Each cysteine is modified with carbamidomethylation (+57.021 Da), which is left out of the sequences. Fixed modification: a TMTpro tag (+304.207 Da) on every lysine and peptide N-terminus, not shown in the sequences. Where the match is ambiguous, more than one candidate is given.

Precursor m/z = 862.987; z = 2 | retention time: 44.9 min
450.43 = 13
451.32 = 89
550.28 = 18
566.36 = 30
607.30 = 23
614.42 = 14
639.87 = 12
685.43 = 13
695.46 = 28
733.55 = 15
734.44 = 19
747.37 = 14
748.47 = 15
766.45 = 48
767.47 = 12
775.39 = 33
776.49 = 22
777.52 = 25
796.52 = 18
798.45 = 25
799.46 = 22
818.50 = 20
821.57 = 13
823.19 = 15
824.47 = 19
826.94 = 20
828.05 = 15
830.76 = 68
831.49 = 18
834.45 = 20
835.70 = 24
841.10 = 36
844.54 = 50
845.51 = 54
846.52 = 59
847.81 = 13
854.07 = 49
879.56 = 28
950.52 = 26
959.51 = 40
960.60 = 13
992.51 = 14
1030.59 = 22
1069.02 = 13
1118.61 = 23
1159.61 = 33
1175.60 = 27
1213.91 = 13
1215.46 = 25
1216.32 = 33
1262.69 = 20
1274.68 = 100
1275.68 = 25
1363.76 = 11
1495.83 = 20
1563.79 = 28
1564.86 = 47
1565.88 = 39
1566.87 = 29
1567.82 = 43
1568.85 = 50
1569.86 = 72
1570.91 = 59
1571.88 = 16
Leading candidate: GTSGPAALAEDK
How sure: 99%
Also possible: none close
Modified residues: only the fixed ones
Elemental formula: C62[13C]14H127N15[15N]4O25
Calculated monoisotopic mass: 1723.9602 Da
Share of listed intensity explained: 42%
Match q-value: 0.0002
Source protein: Tubby protein homolog (TUB, P50607)
Residues: 133-144
Measured neutral mass: 1723.959 Da
Assigned peaks:
450.43 = 13 [?]
451.32 = 89 [y1]
550.28 = 18 [b3]
566.36 = 30 [y2]
607.30 = 23 [b4]
614.42 = 14 [?]
639.87 = 12 [?]
685.43 = 13 [?]
695.46 = 28 [y3]
733.55 = 15 [?]
734.44 = 19 [?]
747.37 = 14 [?]
748.47 = 15 [y4-H2O]
766.45 = 48 [y4]
767.47 = 12 [y4 iso1]
775.39 = 33 [b6]
776.49 = 22 [?]
777.52 = 25 [?]
796.52 = 18 [?]
798.45 = 25 [?]
799.46 = 22 [?]
818.50 = 20 [a7]
821.57 = 13 [?]
823.19 = 15 [?]
824.47 = 19 [?]
826.94 = 20 [?]
828.05 = 15 [?]
830.76 = 68 [?]
831.49 = 18 [?]
834.45 = 20 [?]
835.70 = 24 [?]
841.10 = 36 [?]
844.54 = 50 [?]
845.51 = 54 [?]
846.52 = 59 [b7]
847.81 = 13 [?]
854.07 = 49 [prec-H2O++]
879.56 = 28 [y5]
950.52 = 26 [y6]
959.51 = 40 [b8]
960.60 = 13 [b8 iso1]
992.51 = 14 [?]
1030.59 = 22 [b9]
1069.02 = 13 [?]
1118.61 = 23 [y8]
1159.61 = 33 [b10]
1175.60 = 27 [y9]
1213.91 = 13 [?]
1215.46 = 25 [?]
1216.32 = 33 [?]
1262.69 = 20 [y10]
1274.68 = 100 [b11]
1275.68 = 25 [b11 iso1]
1363.76 = 11 [y11]
1495.83 = 20 [?]
1563.79 = 28 [?]
1564.86 = 47 [?]
1565.88 = 39 [?]
1566.87 = 29 [?]
1567.82 = 43 [?]
1568.85 = 50 [?]
1569.86 = 72 [?]
1570.91 = 59 [?]
1571.88 = 16 [?]

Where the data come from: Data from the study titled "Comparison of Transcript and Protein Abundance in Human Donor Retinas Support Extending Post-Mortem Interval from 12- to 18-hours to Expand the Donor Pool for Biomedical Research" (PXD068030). Organism of origin: Homo sapiens. Sample conditions: material: retina (macular punch inferior to fovea); mixed in multiplex: post-mortem interval 12 h and 18 h, 7 donors; fraction: high pH fraction 21% acetonitrile. Enzymatic digestion was performed using trypsin. Setup: Orbitrap Eclipse, CID. Fragments were measured at unit resolution, so match them within 0.5 m/z.